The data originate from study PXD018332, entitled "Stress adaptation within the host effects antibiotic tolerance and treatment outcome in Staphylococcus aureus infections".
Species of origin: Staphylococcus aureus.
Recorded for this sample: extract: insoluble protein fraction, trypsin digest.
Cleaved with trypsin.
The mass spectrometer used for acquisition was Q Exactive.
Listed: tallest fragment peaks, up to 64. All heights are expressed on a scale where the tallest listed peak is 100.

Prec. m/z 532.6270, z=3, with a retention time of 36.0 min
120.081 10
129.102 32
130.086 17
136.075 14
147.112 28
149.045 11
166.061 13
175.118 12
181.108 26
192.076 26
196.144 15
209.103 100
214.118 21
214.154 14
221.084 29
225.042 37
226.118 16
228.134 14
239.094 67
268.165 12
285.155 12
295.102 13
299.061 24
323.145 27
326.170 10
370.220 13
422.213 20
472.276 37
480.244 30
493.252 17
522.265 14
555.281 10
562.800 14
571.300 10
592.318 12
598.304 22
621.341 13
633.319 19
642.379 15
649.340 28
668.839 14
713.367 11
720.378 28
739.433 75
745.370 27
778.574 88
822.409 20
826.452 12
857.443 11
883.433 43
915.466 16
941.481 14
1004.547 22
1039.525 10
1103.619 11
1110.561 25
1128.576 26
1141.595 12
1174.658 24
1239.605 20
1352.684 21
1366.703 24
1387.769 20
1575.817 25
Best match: AHNVAVGAHPGLPDLK (99%)
Mods: none | Error: +0.7 ppm | Backbone bonds with an ion: 12 of 15 | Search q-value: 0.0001 | Organism: Staphylococcus aureus | Neutral mass: 1594.859 Da | Residues the ladder does not order: A1-H2, G11-L12, P13-D14
Fragment matches:
120.081 10 none
129.102 32 y1-H2O
130.086 17 y1-NH3
136.075 14 none
147.112 28 y1
149.045 11 none
166.061 13 none
175.118 12 none
181.108 26 a2
192.076 26 none
196.144 15 none
209.103 100 b2
214.118 21 none
214.154 14 none
221.084 29 none
225.042 37 none
226.118 16 none
228.134 14 internal-AVG
239.094 67 none
268.165 12 internal-PGL
285.155 12 internal-NVA
295.102 13 none
299.061 24 none
323.145 27 b3
326.170 10 internal-LPD
370.220 13 y7++
422.213 20 b4
472.276 37 y4
480.244 30 internal-PGLPD
493.252 17 b5
522.265 14 none
555.281 10 none
562.800 14 b12++
571.300 10 none
592.318 12 b6
598.304 22 none
621.341 13 a7
633.319 19 none
642.379 15 y6
649.340 28 b7
668.839 14 b14++
713.367 11 none
720.378 28 b8
739.433 75 y7
745.370 27 none
778.574 88 none
822.409 20 none
826.452 12 none
857.443 11 b9
883.433 43 none
915.466 16 none
941.481 14 none
1004.547 22 y10
1039.525 10 none
1103.619 11 y11
1110.561 25 none
1128.576 26 none
1141.595 12 none
1174.658 24 y12
1239.605 20 none
1352.684 21 none
1366.703 24 none
1387.769 20 y14
1575.817 25 none